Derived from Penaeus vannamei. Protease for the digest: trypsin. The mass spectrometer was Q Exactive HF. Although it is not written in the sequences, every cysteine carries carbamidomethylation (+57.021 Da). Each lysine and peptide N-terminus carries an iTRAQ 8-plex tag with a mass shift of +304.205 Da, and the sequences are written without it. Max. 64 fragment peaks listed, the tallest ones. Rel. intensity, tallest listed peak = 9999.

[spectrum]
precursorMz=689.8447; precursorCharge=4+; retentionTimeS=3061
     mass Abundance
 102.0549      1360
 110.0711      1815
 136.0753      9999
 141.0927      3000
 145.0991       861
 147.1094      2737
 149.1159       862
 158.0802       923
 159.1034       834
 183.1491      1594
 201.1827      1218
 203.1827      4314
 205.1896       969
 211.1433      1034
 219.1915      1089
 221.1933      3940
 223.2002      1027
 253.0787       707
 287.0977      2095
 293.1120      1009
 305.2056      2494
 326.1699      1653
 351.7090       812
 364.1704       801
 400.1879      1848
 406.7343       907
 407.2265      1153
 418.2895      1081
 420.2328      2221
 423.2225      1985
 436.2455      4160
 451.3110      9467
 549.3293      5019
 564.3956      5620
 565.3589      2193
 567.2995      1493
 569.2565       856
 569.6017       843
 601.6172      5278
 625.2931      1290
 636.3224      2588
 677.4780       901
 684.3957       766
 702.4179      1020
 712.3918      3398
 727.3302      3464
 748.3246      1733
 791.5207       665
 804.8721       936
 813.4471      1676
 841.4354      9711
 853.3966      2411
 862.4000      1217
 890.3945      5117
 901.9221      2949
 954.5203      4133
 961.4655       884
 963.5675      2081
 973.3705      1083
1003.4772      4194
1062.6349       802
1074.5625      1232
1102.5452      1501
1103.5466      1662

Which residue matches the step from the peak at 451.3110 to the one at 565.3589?
With a residue mass of 114.0429, asparagine (N) matches the gap of 114.0479.

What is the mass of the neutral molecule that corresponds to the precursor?
Result 2755.350 Da; calc: (m/z − 1.00728) × 4.

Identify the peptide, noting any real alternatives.
MLYELPPLDMGSCDQHNK
Posterior probability: 99%
Not ruled out: -

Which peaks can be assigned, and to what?
451.31 [y1], 565.36 [y2], 702.42 [y3], 351.71 [y3²⁺], 625.29 [y8²⁺], 748.32 [y10²⁺], 804.87 [y11²⁺], 853.40 [y12²⁺], 569.26 [y12³⁺], 901.92 [y13²⁺], 601.62 [y13³⁺], 436.25 [b1], 549.33 [b2], 712.39 [b3], 841.44 [b4], 954.52 [b5], 813.45 [y4-NH3], 407.23 [y4-NH3²⁺], 684.40 [a3], 183.15 [int(LP-CO)], 211.14 [int(LP)], 293.11 [int(YE)], 326.17 [int(PLD)], 423.22 [int(PPLD)], 102.05 [imm. E], 110.07 [imm. H], 136.08 [imm. Y]

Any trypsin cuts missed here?
Zero missed sites.

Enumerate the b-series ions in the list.
b1, b2, b3, b4 and b5.